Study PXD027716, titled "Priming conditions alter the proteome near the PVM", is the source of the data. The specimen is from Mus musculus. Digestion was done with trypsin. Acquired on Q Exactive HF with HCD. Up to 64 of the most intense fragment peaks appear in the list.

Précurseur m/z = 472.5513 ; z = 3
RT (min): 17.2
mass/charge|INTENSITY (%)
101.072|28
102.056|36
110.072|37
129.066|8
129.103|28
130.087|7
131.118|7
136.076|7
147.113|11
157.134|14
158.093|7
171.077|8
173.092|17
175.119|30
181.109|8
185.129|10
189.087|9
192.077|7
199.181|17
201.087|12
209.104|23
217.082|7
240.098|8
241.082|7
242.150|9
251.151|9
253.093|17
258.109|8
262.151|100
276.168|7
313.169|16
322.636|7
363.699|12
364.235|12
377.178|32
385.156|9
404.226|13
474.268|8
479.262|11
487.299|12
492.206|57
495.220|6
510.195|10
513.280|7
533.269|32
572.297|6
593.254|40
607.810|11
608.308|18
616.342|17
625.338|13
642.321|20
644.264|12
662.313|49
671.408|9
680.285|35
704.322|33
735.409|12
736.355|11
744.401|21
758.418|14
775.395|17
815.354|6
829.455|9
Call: LLHDEQSTDDSR (prob. 99%)
Modifications: none
Precursor mass error: -0.3 ppm
Matched intensity: 43%
Bond coverage: 9 of 11
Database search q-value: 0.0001
Source protein: Girdin (Ccdc88a, Q5SNZ0)
Order taken from the database: L1-H3
Ion assignments:
  101.07 imm(Q)
  102.06 imm(E)
  110.07 imm(H)
  158.09 y1-NH3
  175.12 y1
  199.18 a2
  262.15 y2
  364.24 b3
  377.18 y3
  479.26 b4
  492.21 y4
  495.22 LHDE internal
  510.20 HDEQ internal
  593.25 y5
  608.31 b5
  680.29 y6